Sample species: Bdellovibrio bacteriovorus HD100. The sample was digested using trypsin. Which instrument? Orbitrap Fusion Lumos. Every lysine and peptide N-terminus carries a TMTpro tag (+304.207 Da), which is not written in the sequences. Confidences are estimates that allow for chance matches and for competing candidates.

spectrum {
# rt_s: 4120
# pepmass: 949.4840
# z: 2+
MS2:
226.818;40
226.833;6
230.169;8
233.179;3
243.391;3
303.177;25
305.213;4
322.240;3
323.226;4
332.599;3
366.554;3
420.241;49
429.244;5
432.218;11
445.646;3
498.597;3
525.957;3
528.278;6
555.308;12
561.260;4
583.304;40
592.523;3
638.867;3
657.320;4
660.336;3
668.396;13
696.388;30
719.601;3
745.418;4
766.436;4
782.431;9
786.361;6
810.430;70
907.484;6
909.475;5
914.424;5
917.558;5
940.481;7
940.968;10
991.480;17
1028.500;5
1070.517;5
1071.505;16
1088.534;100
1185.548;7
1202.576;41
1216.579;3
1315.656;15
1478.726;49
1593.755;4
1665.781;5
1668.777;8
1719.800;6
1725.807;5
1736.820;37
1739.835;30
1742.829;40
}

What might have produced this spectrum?
DYINPPSFVEEQR (confident)

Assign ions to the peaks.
{"y2": 303.177, "intact tag": 305.213, "b1": 420.241, "y3": 432.218, "PPSFV internal": 528.278, "a2": 555.308, "y4": 561.260, "b2": 583.304, "PPSFVE internal": 657.320, "y5": 660.336, "a3": 668.396, "b3": 696.388, "a4": 782.431, "b4": 810.430, "b5": 907.484, "precursor-H2O++": 940.481, "precursor-NH3++": 940.968, "y8": 991.480, "y9-H2O": 1070.517, "y9-NH3": 1071.505, "y9": 1088.534, "y10-NH3": 1185.548, "y10": 1202.576, "y11": 1315.656, "y12": 1478.726}

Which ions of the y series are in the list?
y2, y3, y4, y5, y8, y9, y10, y11 and y12.

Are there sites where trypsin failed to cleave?
No.

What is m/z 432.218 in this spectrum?
It is y3 at m/z 432.218: the last 3 residues (EQR), charge 1+.

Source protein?
Putative sporulation protein R (Bd0231, Q6MR68), residues 198 to 210.